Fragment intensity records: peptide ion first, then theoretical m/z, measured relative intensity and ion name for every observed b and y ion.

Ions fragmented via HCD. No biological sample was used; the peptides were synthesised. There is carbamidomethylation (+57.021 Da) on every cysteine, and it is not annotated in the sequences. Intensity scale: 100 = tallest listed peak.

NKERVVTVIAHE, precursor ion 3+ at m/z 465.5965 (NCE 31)
148.060, int 19 <y1>; 235.124, int 5 <y4++>; 243.145, int 5 <b2>; 264.648, int 13 <b4++>; 284.658, int 5 <y5++>; 285.119, int 86 <y2>; 314.182, int 10 <b5++>; 356.156, int 42 <y3>
363.716, int 17 <b6++>; 414.240, int 18 <b7++>; 463.775, int 28 <b8++>; 469.241, int 44 <y4>; 512.301, int 23 <y9++>; 520.317, int 20 <b9++>; 528.289, int 3 <b4>; 555.835, int 15 <b10++>
568.309, int 38 <y5>; 576.822, int 100 <y10++>; 627.357, int 6 <b5>; 640.870, int 33 <y11++>; 669.357, int 45 <y6>; 726.426, int 8 <b6>; 768.425, int 6 <y7>; 827.473, int 4 <b7>
926.542, int 12 <b8>; 1039.626, int 3 <b9>; 1110.663, int 4 <b10>

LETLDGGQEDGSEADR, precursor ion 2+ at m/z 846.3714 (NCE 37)
175.119, int 49 <y1>; 243.134, int 80 <b2>; 290.146, int 7 <y2>; 344.182, int 31 <b3>; 361.183, int 22 <y3>; 490.226, int 8 <y4>; 577.258, int 6 <y5>; 634.279, int 100 <y6>
749.306, int 32 <y7>; 878.349, int 29 <y8>; 1006.407, int 11 <y9>; 1063.429, int 20 <y10>; 1120.450, int 75 <y11>; 1235.477, int 54 <y12>; 1331.560, int 1 <b13>; 1348.561, int 12 <y13>
1449.609, int 11 <y14>

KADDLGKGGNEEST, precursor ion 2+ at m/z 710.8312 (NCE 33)
120.066, int 20 <y1>; 200.139, int 20 <b2>; 207.098, int 25 <y2>; 315.166, int 40 <b3>; 430.193, int 65 <b4>; 543.277, int 60 <b5>; 600.299, int 25 <b6>; 607.786, int 100 <b12++>
651.302, int 70 <b13++>; 728.394, int 35 <b7>; 821.364, int 15 <y8>; 878.385, int 45 <y9>; 956.480, int 10 <b10>; 991.469, int 35 <y10>; 1085.522, int 15 <b11>; 1106.496, int 20 <y11>
1221.523, int 20 <y12>; 1292.560, int 20 <y13>

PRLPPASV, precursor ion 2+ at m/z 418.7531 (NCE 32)
118.086, int 58 <y1>; 205.118, int 74 <y2>; 232.653, int 30 <b4++>; 254.161, int 36 <b2>; 281.179, int 17 <b5++>; 316.698, int 8 <b6++>; 360.214, int 5 <b7++>; 367.245, int 42 <b3>
373.208, int 4 <y4>; 464.298, int 14 <b4>; 470.261, int 13 <y5>; 632.388, int 100 <b6>; 719.420, int 42 <b7>

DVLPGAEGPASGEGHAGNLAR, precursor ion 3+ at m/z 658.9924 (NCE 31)
175.119, int 6 <y1>; 215.103, int 63 <b2>; 246.156, int 3 <y2>; 328.187, int 9 <b3>; 359.240, int 1 <y3>; 369.704, int 6 <y7++>; 398.215, int 6 <y8++>; 473.283, int 1 <y4>
491.247, int 3 <y10++>; 530.305, int 16 <y5>; 534.763, int 9 <y11++>; 570.281, int 3 <y12++>; 601.342, int 19 <y6>; 618.808, int 28 <y13++>; 647.318, int 49 <y14++>; 711.840, int 16 <y15++>
738.401, int 6 <y7>; 747.358, int 13 <y16++>; 775.869, int 33 <y17++>; 795.422, int 12 <y8>; 824.395, int 100 <y18++>; 880.937, int 3 <y19++>; 924.465, int 3 <y9>; 981.486, int 12 <y10>
1068.518, int 9 <y11>; 1139.555, int 1 <y12>; 1236.608, int 6 <y13>; 1293.629, int 7 <y14>

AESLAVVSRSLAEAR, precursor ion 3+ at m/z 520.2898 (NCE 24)
201.087, int 31 <b2>; 246.156, int 4 <y2>; 288.119, int 9 <b3>; 401.203, int 2 <b4>; 401.730, int 1 <y7++>; 445.246, int 5 <y8++>; 446.236, int 5 <y4>; 472.240, int 2 <b5>
494.780, int 17 <y9++>; 544.315, int 26 <y10++>; 571.309, int 1 <b6>; 579.833, int 52 <y11++>; 636.375, int 15 <y12++>; 646.352, int 1 <y6>; 679.891, int 100 <y13++>; 744.412, int 4 <y14++>

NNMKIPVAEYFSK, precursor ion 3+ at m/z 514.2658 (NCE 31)
147.113, int 20 <y1>; 229.093, int 17 <b2>; 234.145, int 19 <y2>; 272.642, int 1 <y4++>; 349.686, int 12 <b6++>; 360.134, int 12 <b3>; 372.682, int 2 <y6++>; 381.213, int 20 <y3>
470.742, int 20 <y8++>; 488.229, int 7 <b4>; 499.260, int 1 <b9++>; 527.284, int 3 <y9++>; 544.277, int 34 <y4>; 591.332, int 3 <y10++>; 601.313, int 40 <b5>; 656.852, int 2 <y11++>
673.319, int 29 <y5>; 698.365, int 3 <b6>; 713.874, int 3 <y12++>; 744.356, int 100 <y6>; 797.434, int 5 <b7>; 868.471, int 2 <b8>; 940.477, int 34 <y8>; 1053.562, int 4 <y9>

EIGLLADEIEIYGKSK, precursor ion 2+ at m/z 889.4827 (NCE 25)
147.113, int 4 <y1>; 234.145, int 18 <y2>; 243.134, int 8 <b2>; 300.155, int 29 <b3>; 362.240, int 5 <y3>; 413.239, int 46 <b4>; 419.261, int 25 <y4>; 526.324, int 26 <b5>
582.325, int 34 <y5>; 597.361, int 13 <b6>; 626.825, int 2 <y11++>; 683.367, int 19 <y12++>; 695.409, int 17 <y6>; 712.388, int 11 <b7>; 739.909, int 12 <y13++>; 768.419, int 80 <y14++>
824.451, int 30 <y7>; 824.961, int 15 <y15++>; 841.430, int 13 <b8>; 937.535, int 25 <y8>; 954.514, int 12 <b9>; 1066.578, int 23 <y9>; 1083.557, int 14 <b10>; 1181.605, int 53 <y10>
1196.641, int 9 <b11>; 1252.642, int 100 <y11>; 1359.704, int 5 <b12>; 1365.726, int 56 <y12>; 1535.832, int 10 <y14>; 1544.821, int 1 <b14>

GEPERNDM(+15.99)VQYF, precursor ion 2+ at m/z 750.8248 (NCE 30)
166.086, int 35 <y1>; 187.071, int 23 <b2>; 329.150, int 100 <y2>; 457.208, int 7 <y3>; 473.190, int 17 <b8++>; 522.724, int 23 <b9++>; 569.268, int 6 <b5>; 586.754, int 38 <b10++>
657.793, int 20 <y10++>; 668.285, int 25 <b11++>; 683.311, int 5 <b6>; 798.338, int 15 <b7>; 945.373, int 28 <b8>; 1044.442, int 50 <b9>; 1172.500, int 89 <b10>; 1314.578, int 13 <y10>

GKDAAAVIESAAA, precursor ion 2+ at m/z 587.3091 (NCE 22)
161.092, int 39 <y2>; 232.129, int 6 <y3>; 319.161, int 12 <y4>; 363.711, int 4 <b8++>; 428.232, int 11 <b9++>; 443.225, int 9 <b5>; 448.204, int 22 <y5>; 471.748, int 18 <b10++>
507.267, int 48 <b11++>; 514.262, int 14 <b6>; 542.785, int 100 <b12++>; 561.288, int 38 <y6>; 613.330, int 50 <b7>; 660.356, int 6 <y7>; 726.414, int 25 <b8>; 855.457, int 13 <b9>
942.489, int 11 <b10>; 1013.526, int 28 <b11>

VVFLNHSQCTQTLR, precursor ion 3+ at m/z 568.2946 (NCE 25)
199.144, int 13 <b2>; 346.213, int 2 <b3>; 389.251, int 1 <y3>; 517.309, int 1 <y4>; 565.772, int 4 <y9++>; 618.357, int 2 <y5>; 622.794, int 8 <y10++>; 679.336, int 10 <y11++>
752.870, int 100 <y12++>; 778.388, int 2 <y6>; 802.404, int 12 <y13++>; 906.446, int 2 <y7>; 993.478, int 3 <y8>